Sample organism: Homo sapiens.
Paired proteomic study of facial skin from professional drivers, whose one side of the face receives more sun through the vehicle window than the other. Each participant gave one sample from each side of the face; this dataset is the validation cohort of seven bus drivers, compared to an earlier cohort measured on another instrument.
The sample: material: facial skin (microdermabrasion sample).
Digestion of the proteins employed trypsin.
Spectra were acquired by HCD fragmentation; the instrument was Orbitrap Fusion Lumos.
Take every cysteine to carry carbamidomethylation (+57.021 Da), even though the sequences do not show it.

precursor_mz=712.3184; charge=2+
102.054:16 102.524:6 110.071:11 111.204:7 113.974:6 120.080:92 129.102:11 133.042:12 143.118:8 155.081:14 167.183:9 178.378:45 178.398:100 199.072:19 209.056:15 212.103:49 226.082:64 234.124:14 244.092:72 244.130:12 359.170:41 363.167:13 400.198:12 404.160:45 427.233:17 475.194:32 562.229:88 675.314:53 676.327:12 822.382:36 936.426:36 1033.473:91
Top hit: ENFPNFLSACD(-h2o)K, high, 90%
Molecular formula: C63H90N16O20S; Monoisotopic mass: 1422.6238 Da; Precursor error: -1.1 ppm; Intensity explained: 72%; Bonds covered: 9 of 11; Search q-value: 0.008; Observed mass: 1422.622 Da
Peak annotations:
* 102.05 = a1
* 120.08 = immonium F
* 129.10 = y1-H2O
* 133.04 = immonium C(cam)
* 212.10 = int(PN)
* 226.08 = b2-H2O
* 244.09 = b2
* 244.13 = y2
* 359.17 = int(NFP)
* 363.17 = a3
* 404.16 = y3
* 475.19 = y4
* 562.23 = y5
* 675.31 = y6
* 822.38 = y7
* 936.43 = y8
* 1033.47 = y9